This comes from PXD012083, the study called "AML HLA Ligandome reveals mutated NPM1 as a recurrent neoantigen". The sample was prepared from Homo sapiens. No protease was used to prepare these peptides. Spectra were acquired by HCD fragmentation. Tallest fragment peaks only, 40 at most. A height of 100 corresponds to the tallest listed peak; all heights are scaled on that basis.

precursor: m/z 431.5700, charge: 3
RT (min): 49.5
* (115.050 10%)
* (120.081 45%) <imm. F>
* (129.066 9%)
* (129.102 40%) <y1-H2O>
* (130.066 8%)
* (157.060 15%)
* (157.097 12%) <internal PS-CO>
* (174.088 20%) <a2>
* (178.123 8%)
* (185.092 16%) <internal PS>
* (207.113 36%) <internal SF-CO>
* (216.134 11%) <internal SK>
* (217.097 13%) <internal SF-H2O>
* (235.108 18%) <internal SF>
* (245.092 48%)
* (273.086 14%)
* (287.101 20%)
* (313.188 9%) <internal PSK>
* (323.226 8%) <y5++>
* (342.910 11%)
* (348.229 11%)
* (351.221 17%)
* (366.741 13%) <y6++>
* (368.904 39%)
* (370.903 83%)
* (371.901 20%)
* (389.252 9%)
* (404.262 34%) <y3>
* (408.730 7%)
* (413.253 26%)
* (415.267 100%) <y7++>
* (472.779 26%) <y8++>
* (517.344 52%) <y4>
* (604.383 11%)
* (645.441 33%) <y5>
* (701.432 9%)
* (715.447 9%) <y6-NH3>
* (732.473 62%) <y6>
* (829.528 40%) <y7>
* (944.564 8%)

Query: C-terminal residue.
It is lysine (K).

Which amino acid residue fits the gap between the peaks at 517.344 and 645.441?
A residue mass of 128.095, that of lysine (K), matches the observed gap of 128.097.

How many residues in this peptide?
It contains 11 residues.

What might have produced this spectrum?
NSFDPSKITRK (0.99)